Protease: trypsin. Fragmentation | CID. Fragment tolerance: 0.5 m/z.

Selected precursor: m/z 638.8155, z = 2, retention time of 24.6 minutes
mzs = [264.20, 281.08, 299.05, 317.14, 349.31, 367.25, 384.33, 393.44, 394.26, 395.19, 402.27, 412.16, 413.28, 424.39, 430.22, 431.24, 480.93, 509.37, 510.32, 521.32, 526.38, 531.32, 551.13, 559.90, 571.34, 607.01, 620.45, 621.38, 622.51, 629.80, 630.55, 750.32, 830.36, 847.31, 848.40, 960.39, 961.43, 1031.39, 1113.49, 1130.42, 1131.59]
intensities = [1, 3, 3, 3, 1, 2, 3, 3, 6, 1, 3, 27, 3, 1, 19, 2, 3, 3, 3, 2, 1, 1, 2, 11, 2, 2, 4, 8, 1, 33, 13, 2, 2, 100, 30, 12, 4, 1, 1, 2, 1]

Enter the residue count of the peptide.
13 residues in total.

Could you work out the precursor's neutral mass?
Neutral mass = 2 × (m/z − 1.00728) = 1275.616 Da.

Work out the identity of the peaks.
521.32 is y5 | 847.31 is y8 +PDN | 960.39 is y9 +L | 480.93 is y9^2+ | 559.90 is y11^2+ +GT | 317.14 is b4 | 430.22 is b5 +L | 1031.39 is b11 | 1130.42 is b12 +V | 299.05 is b4-H2O | 412.16 is b5-H2O | 509.37 is b6-H2O | 1113.49 is b12-NH3 | 402.27 is a5 | 629.80 is precursor-H2O^2+ | 413.28 is b5-H2O isotope | 431.24 is b5 isotope | 848.40 is y8 isotope | 961.43 is y9 isotope | 1131.59 is b12 isotope

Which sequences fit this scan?
SAGTLPDNGAM(ox)VK, 99%

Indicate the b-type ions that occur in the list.
b4, b5, b11 and b12.